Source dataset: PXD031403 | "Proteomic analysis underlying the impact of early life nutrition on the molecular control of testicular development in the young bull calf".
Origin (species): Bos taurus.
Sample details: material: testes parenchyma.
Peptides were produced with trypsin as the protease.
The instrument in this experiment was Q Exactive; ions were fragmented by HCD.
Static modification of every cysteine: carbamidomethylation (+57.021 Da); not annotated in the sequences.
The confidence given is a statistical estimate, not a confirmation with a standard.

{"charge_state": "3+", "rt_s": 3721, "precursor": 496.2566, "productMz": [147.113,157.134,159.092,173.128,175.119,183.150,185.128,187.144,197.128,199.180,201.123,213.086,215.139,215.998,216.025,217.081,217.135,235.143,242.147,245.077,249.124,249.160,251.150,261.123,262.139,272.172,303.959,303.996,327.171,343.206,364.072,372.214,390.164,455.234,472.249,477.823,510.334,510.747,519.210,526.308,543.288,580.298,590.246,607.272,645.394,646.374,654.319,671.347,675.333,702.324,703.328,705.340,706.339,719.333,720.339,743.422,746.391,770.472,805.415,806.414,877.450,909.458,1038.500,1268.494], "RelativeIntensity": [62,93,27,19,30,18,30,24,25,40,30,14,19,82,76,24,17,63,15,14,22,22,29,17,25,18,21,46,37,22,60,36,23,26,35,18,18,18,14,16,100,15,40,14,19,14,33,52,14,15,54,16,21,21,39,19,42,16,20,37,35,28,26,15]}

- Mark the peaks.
  175.12 is y(1) +R | 272.17 is y(2) +P | 343.21 is y(3) +A | 472.25 is y(4) +E | 543.29 is y(5) +A | 671.35 is y(6) +Q | 261.12 is b(2) +PY | 390.16 is b(3) +E | 519.21 is b(4) +E | 590.25 is b(5) +A | 703.33 is b(6) +L | 654.32 is y(6)-NH3 | 327.17 is y(6)-H2O(2+) | 675.33 is a(6)

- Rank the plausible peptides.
  1. PYEEALLQAEAPR (almost certain)

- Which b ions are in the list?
  b2, b3, b4, b5 and b6.

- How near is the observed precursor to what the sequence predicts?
  The deviation from the calculated m/z of 496.2561 is +1.1 ppm.

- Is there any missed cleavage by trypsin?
  Zero.